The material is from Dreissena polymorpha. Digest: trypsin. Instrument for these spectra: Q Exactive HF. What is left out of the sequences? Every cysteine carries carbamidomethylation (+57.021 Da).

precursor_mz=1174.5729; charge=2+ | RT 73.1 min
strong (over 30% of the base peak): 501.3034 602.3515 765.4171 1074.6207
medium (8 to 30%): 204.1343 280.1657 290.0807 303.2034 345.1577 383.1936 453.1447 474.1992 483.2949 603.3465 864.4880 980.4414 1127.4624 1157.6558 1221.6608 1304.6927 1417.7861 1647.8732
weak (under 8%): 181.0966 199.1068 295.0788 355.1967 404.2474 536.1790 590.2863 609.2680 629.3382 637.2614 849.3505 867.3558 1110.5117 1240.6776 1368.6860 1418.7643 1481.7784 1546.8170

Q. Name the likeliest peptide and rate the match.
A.
#1 ALCEYTELM[+15.9949]M[+15.9949]PIVYTPTVGK | 90%

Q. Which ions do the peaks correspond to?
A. TP-H2O internal at 181.0966 | TP internal at 199.1068 | y2 at 204.1343 | CE internal at 290.0807 | M[+15.9949]M[+15.9949] internal at 295.0788 | y3 at 303.2034 | b3 at 345.1577 | PTVG internal at 355.1967 | y4 at 404.2474 | CEY internal at 453.1447 | b4 at 474.1992 | y5-H2O at 483.2949 | y5 at 501.3034 | y6 at 602.3515 | a5 at 609.2680 | b5 at 637.2614 | y7 at 765.4171 | b7-H2O at 849.3505 | y8 at 864.4880 | b7 at 867.3558 | b8 at 980.4414 | y10 at 1074.6207 | b9 at 1127.4624 | y11-CH4SO at 1157.6558 | y11 at 1221.6608 | y12-CH4SO at 1304.6927 | y12 at 1368.6860 | y13-CH4SO at 1417.7861 | y13 at 1481.7784 | y14-CH4SO at 1546.8170 | y15-CH4SO at 1647.8732

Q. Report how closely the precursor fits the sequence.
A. Theoretical m/z = 1174.5648, thus error = +6.9 ppm.

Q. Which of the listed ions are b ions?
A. b3, b4, b5, b7, b8 and b9.

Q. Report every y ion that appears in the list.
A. y2, y3, y4, y5, y6, y7, y8, y10, y11, y12 and y13.